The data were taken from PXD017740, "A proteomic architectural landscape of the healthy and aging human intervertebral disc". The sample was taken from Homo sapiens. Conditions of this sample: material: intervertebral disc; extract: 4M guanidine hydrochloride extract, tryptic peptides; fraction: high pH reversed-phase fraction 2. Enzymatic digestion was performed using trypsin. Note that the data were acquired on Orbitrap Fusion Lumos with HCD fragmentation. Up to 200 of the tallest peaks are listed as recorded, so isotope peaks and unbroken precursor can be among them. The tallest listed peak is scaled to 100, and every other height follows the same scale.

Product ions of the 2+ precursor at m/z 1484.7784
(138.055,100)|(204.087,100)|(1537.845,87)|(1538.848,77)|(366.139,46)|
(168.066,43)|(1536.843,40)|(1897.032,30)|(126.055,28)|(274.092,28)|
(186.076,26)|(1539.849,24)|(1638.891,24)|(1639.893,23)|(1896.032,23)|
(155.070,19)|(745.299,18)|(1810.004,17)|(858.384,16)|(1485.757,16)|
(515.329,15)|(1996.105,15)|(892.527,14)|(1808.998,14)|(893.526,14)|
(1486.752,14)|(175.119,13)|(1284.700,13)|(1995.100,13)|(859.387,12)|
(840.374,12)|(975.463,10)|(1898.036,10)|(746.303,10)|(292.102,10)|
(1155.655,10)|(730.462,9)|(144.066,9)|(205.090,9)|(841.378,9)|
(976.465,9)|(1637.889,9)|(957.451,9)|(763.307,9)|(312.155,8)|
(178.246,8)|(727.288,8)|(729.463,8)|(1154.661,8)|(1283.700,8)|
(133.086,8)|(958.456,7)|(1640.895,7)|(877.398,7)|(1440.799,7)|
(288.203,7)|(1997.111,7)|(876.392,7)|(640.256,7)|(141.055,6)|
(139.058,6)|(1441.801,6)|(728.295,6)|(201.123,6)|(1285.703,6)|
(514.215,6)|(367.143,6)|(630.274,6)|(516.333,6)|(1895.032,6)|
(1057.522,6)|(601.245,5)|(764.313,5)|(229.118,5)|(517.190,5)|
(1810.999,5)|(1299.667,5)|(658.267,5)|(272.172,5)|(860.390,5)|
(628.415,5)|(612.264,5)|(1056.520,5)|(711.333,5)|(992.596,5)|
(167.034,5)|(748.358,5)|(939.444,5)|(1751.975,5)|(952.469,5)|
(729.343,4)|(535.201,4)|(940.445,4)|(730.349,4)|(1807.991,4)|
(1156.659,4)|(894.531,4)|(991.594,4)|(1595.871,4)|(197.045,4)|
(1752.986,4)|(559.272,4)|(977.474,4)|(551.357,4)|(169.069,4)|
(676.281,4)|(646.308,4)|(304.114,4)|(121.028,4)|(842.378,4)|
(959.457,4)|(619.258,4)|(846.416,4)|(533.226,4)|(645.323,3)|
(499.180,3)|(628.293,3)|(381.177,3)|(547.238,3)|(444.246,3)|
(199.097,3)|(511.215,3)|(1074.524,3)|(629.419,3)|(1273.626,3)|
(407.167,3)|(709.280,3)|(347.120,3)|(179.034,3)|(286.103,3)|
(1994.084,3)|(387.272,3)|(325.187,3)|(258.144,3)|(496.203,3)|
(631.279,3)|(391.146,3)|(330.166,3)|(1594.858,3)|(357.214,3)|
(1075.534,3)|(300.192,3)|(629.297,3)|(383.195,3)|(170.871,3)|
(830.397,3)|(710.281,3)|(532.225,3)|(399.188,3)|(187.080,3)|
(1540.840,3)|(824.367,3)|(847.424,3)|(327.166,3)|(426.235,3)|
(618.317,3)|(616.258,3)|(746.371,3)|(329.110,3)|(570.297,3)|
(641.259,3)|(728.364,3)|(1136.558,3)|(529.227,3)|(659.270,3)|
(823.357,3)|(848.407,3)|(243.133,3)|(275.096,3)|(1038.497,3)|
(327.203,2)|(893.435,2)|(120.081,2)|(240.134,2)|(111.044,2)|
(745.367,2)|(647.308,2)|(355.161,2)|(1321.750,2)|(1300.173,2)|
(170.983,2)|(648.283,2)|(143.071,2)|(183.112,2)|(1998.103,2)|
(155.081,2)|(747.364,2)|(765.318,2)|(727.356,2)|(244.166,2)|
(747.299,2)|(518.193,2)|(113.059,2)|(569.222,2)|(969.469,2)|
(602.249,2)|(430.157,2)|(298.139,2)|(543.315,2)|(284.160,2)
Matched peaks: 175.119 = y1; 288.203 = y2; 387.272 = y3; 515.329 = y4; 628.415 = y5; 729.463 = y6; 892.527 = y7; 991.594 = y8; 1154.661 = y9; 1283.700 = y10; 1536.843 = y13; 1637.889 = y14; 1807.991 = y16; 1895.032 = y17; 1994.084 = y18; 229.118 = b2; 330.166 = b3; 532.225 = b5; 619.258 = b6; 676.281 = b7; 763.307 = b8; 876.392 = b9; 975.463 = b10; 1074.524 = b11; 312.155 = b3-H2O; 399.188 = b4-H2O; 514.215 = b5-H2O; 601.245 = b6-H2O; 658.267 = b7-H2O; 745.299 = b8-H2O; 858.384 = b9-H2O; 957.451 = b10-H2O; 1056.520 = b11-H2O; 201.123 = a2; 648.283 = a7; 240.134 = GSI-H2O internal; 258.144 = GSI internal; 286.103 = TSD-H2O internal; 300.192 = SIV internal; 304.114 = TSD internal; 347.120 = SDSG internal; 357.214 = GSIV internal; 383.195 = PGVE internal; 391.146 = TSDS internal; 645.323 = PGVEYV internal; 516.333 = y4 iso1; 602.249 = b6-H2O iso1; 629.419 = y5 iso1; 659.270 = b7-H2O iso1; 746.303 = b8-H2O iso1; 764.313 = b8 iso1; 765.318 = b8 iso2; 859.387 = b9-H2O iso1; 860.390 = b9-H2O iso2; 877.398 = b9 iso1; 893.526 = y7 iso1; 894.531 = y7 iso2; 958.456 = b10-H2O iso1; 959.457 = b10-H2O iso2; 976.465 = b10 iso1; 977.474 = b10 iso2; 992.596 = y8 iso1; 1057.522 = b11-H2O iso1; 1075.534 = b11 iso1; 1155.655 = y9 iso1; 1156.659 = y9 iso2
Candidate peptides:
1) EVTSDSGSIVVSGLTPGVEYVYTIQVLR (confident)
Theoretical neutral mass: 2967.5441 Da
Precursor error: -0.6 ppm
Share of listed intensity explained: 26%
Cleavages seen: 22 of 27
Protein's organism: Homo sapiens
Precursor neutral mass: 2967.542 Da